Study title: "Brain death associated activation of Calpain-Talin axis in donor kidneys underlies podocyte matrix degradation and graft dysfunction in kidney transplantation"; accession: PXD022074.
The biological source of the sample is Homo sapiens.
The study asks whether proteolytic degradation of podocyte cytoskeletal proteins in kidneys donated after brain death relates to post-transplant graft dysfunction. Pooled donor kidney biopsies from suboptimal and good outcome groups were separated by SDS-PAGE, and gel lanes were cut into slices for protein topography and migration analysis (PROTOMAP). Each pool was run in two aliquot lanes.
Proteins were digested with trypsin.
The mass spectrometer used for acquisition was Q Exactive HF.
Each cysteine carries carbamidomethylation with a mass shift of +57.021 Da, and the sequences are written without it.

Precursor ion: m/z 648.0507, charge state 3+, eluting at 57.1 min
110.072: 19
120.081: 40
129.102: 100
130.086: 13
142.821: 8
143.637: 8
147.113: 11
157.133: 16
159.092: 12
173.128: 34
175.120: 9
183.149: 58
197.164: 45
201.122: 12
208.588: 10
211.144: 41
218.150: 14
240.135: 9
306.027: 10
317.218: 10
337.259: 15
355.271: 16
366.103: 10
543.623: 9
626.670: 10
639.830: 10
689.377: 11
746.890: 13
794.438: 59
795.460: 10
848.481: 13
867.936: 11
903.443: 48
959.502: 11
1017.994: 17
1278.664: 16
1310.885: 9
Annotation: {"120.081": "F immonium", "129.102": "y1-18", "130.086": "y1-17", "147.113": "y1", "201.122": "y2-17", "218.150": "y2", "317.218": "y3", "337.259": "b3-18", "355.271": "b3", "639.830": "y11(2+)", "689.377": "y12(2+)", "794.438": "y14(2+)", "1278.664": "y11"}
Peptide: KLLPLVSDEVFIRDVAK (very likely)
Mods: none; Intensity explained: 43%; Bonds covered: 6 of 16; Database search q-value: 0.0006; From protein: Glycogen phosphorylase, brain form (PYGB, P11216); Position in protein: 521-537; Neutral mass: 1941.130 Da; Stretches of unproven order: K1-L3, P4-L5, S7-D14